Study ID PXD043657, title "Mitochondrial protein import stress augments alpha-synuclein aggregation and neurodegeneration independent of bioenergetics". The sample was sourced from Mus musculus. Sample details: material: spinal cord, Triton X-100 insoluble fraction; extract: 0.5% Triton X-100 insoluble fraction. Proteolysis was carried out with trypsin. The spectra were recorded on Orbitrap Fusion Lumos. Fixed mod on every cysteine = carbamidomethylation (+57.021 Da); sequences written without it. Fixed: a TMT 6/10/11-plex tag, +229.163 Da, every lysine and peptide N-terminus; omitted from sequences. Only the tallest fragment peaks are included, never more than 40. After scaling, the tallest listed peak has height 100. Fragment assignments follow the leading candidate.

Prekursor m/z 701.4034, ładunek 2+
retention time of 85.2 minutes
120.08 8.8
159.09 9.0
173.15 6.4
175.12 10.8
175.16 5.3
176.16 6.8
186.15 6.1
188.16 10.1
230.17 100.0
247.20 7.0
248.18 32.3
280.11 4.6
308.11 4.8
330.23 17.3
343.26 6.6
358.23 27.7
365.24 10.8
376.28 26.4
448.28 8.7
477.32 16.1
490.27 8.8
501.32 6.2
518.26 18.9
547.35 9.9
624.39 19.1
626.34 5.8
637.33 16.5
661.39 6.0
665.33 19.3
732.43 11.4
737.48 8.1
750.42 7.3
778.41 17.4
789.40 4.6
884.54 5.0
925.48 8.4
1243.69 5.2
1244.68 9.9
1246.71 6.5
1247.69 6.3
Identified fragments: 230.17 tag ion; 358.23 b(1); 376.28 y(1); 665.33 b(3); 624.39 y(3); 518.26 b(2); 778.41 b(4); 330.23 a(1); 637.33 a(3); 477.32 y(2); 490.27 a(2); 120.08 imm. F; 925.48 b(5); 737.48 y(4); 750.42 a(4); 884.54 y(5); 308.11 internal-CF; 280.11 internal-CF-CO
Shortlist:
1. QCFLFTK - 0.99
Formula: C60[13C]8H106N12[15N]2O15S; Error: +2.2 ppm; Bonds covered: 6 of 6; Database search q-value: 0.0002; Protein match: Ras-specific guanine nucleotide-releasing factor 2 (Rasgrf2, P70392); Position in protein: 494-500; Organism: Mus musculus